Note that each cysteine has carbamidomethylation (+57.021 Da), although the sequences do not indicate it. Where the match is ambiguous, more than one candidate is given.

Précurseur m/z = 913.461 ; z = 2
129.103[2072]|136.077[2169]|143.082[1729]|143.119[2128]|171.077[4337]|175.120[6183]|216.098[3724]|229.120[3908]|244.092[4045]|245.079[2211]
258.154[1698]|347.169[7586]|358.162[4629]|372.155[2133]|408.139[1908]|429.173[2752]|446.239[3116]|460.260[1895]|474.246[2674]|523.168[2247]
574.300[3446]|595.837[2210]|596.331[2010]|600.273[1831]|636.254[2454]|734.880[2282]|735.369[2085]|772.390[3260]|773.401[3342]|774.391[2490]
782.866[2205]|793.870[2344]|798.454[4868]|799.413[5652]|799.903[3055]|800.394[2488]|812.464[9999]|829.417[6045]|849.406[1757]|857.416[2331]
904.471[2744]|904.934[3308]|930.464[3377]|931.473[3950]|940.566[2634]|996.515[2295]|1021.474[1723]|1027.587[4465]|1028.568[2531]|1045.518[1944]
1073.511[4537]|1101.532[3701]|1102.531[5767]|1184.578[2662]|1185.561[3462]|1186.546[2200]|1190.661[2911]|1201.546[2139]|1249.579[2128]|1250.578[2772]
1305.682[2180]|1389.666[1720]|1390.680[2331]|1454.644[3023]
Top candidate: IDEYDYSK(+14.02)PIQGQQK
Conf.: 85%
Other contenders: another sequence or form (15%)
Calculated mass: 1824.8894 Da; Explained intensity: 24%; Backbone bonds with an ion: 8 of 14; Source protein: Succinate dehydrogenase [ubiquinone] flavoprotein subunit, mitochondrial (SDHA, P31040); Protein positions: 601-615; Organism: Homo sapiens
Marked peaks:
129.103[2072] <y1-H2O>|136.077[2169] <imm(Y)>|143.082[1729] <n/a>|143.119[2128] <n/a>|171.077[4337] <n/a>|175.120[6183] <n/a>|216.098[3724] <n/a>|229.120[3908] <b2>|244.092[4045] <n/a>|245.079[2211] <n/a>
258.154[1698] <n/a>|347.169[7586] <n/a>|358.162[4629] <b3>|372.155[2133] <n/a>|408.139[1908] <n/a>|429.173[2752] <n/a>|446.239[3116] <n/a>|460.260[1895] <y4>|474.246[2674] <n/a>|523.168[2247] <n/a>
574.300[3446] <n/a>|595.837[2210] <y10++>|596.331[2010] <n/a>|600.273[1831] <n/a>|636.254[2454] <b5>|734.880[2282] <y12++>|735.369[2085] <n/a>|772.390[3260] <n/a>|773.401[3342] <n/a>|774.391[2490] <n/a>
782.866[2205] <n/a>|793.870[2344] <n/a>|798.454[4868] <y7>|799.413[5652] <y13++>|799.903[3055] <n/a>|800.394[2488] <n/a>|812.464[9999] <n/a>|829.417[6045] <n/a>|849.406[1757] <n/a>|857.416[2331] <n/a>
904.471[2744] <n/a>|904.934[3308] <parent-NH3++>|930.464[3377] <n/a>|931.473[3950] <n/a>|940.566[2634] <y8>|996.515[2295] <n/a>|1021.474[1723] <n/a>|1027.587[4465] <y9>|1028.568[2531] <n/a>|1045.518[1944] <n/a>
1073.511[4537] <n/a>|1101.532[3701] <n/a>|1102.531[5767] <n/a>|1184.578[2662] <n/a>|1185.561[3462] <n/a>|1186.546[2200] <n/a>|1190.661[2911] <y10>|1201.546[2139] <n/a>|1249.579[2128] <n/a>|1250.578[2772] <n/a>
1305.682[2180] <y11>|1389.666[1720] <n/a>|1390.680[2331] <n/a>|1454.644[3023] <n/a>

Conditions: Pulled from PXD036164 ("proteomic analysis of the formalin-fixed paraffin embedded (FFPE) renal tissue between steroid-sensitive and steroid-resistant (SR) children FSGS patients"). The sample was sourced from Homo sapiens. Recorded for this sample: material: kidney biopsy, formalin-fixed paraffin-embedded; clinical group: focal segmental glomerulosclerosis (children). Proteins were digested with trypsin. Run on Q Exactive HF, fragmented with HCD.